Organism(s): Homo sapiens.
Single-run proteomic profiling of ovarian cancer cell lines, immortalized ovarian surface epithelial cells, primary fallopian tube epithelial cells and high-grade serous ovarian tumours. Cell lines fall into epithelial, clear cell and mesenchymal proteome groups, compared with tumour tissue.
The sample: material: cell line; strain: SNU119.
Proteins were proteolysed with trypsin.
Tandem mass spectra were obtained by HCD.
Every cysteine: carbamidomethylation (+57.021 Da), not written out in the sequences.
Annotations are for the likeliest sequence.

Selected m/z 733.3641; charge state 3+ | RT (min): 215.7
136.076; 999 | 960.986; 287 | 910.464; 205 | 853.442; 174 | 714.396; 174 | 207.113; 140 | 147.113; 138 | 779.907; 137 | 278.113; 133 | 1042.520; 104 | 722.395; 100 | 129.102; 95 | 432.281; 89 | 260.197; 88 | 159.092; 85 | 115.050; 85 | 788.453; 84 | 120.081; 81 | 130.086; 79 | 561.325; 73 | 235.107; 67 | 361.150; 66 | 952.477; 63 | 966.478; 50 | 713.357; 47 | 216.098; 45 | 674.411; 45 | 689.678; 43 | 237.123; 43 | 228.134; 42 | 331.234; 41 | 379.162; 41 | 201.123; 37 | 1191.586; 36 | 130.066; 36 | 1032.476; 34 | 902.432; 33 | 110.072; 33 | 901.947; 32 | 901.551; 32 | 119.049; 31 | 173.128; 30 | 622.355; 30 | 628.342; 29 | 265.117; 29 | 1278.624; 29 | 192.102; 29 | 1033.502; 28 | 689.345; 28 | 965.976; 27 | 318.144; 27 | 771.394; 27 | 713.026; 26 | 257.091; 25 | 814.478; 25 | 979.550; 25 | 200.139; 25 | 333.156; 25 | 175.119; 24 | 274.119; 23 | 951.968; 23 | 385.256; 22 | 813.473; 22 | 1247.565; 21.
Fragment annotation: 115.050 is b1, 120.081 is F immonium, 129.102 is y1-H2O, 130.086 is y1-NH3, 136.076 is Y immonium, 147.113 is y1, 200.139 is int LN-CO, 216.098 is int TN, 228.134 is int LN, 237.123 is int YT-CO, 260.197 is y2, 265.117 is int YT, 278.113 is b2, 331.234 is y3, 361.150 is b3-H2O, 379.162 is b3, 432.281 is y4, 561.325 is y5, 622.355 is y11++, 674.411 is y6, 722.395 is y13++, 771.394 is y14-NH3++, 779.907 is y14++, 788.453 is y7, 853.442 is y15++, 901.947 is y16-NH3++, 910.464 is y16++, 952.477 is y17-NH3++, 960.986 is y17++, 1042.520 is y18++
Candidate: (carb)-AYTNFDAERDALNIETAIK
Posterior probability: 99%
Mods: carbamylation on the N-terminus
Calculated monoisotopic mass: 2197.0651 Da
Share of listed intensity explained: 72%
Backbone bonds with an ion: 14 of 18
Neutral mass: 2197.070 Da